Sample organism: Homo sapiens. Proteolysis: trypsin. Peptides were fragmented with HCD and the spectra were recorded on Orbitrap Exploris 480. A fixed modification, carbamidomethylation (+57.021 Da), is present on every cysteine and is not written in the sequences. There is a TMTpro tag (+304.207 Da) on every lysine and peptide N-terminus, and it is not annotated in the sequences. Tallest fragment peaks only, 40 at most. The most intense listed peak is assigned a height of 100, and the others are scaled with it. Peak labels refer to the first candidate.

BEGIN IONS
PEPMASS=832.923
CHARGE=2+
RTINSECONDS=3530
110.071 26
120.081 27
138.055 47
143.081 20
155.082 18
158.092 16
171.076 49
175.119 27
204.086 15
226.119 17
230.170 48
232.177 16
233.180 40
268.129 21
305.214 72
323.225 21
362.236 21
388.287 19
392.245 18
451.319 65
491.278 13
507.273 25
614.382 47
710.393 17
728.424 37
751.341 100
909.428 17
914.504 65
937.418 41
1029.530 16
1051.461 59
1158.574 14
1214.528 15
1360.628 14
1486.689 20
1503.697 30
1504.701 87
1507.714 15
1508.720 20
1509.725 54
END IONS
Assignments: 451.32 y(1)+; 614.38 y(2)+; 728.42 y(3)+; 914.50 y(4)+; 1029.53 y(5)+; 1158.57 y(6)+; 392.25 b(1)+; 507.27 b(2)+; 751.34 b(4)+; 937.42 b(5)+; 1051.46 b(6)+; 1214.53 b(7)+; 909.43 a(5)+; 305.21 cleaved tag
Best candidate: SDEDWNYK (near certain)
Mods: only the fixed ones | Formula: C62[13C]14H111N13[15N]4O24 | Matched intensity: 45% | Bonds covered: 7 of 7 | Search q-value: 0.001 | Source protein: Fibrinogen alpha chain (FGA, P02671)